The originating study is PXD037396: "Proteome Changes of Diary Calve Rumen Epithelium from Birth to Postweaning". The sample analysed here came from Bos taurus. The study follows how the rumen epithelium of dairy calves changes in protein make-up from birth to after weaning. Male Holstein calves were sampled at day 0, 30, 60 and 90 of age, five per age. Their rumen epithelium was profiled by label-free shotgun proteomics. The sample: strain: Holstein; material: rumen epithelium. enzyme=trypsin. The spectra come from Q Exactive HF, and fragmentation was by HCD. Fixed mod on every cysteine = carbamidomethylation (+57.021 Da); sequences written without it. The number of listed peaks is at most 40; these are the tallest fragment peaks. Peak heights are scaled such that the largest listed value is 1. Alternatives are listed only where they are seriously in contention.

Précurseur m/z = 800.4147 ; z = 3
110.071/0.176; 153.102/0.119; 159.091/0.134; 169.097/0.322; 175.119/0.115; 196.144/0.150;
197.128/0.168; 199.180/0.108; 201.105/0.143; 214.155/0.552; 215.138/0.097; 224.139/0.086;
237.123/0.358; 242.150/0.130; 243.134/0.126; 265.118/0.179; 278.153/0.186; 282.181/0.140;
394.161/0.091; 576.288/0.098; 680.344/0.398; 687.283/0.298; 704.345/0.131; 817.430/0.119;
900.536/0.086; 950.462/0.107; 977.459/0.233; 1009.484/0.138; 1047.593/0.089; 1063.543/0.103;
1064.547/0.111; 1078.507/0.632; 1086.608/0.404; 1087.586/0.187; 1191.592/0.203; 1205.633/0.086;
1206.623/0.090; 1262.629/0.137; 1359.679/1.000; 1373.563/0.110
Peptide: LEAQHQALVTLWHQLHTDMK - 0.60
Observed mass: 2398.222 Da
Fragment assignments: 278.153 [y2] | 1009.484 [y8] | 243.134 [b2] | 215.138 [a2] | 110.071 [Imm-H] | 159.091 [Imm-W]